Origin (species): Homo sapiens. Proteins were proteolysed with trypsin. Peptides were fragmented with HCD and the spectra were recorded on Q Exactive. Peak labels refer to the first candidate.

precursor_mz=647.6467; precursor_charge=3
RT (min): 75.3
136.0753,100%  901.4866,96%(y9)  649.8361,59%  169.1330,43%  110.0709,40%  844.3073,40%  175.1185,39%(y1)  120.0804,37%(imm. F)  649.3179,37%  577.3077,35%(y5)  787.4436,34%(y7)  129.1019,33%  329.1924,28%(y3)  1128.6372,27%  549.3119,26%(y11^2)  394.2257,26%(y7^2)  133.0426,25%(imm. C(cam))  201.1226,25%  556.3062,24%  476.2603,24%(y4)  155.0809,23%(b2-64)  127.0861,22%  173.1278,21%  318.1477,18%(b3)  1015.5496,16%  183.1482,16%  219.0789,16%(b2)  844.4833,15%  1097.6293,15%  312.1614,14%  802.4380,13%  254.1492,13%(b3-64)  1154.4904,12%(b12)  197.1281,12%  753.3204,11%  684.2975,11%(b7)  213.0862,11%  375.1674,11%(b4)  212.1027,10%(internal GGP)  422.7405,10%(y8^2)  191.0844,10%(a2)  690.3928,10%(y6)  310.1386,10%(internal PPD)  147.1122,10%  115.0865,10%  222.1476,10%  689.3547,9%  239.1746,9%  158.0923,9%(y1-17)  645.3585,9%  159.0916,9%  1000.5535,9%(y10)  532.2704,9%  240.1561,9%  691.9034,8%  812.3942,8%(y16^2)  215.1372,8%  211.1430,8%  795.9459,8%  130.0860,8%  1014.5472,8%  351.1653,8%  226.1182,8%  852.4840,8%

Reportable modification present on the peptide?
Yes, it has oxidation on M1 and carbamidomethylation on C8.

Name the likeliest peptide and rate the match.
M(ox)AVGPPDC(cam)PVGGPLTFPGR
Assignment confidence: 99%
Lower-ranked matches: none in contention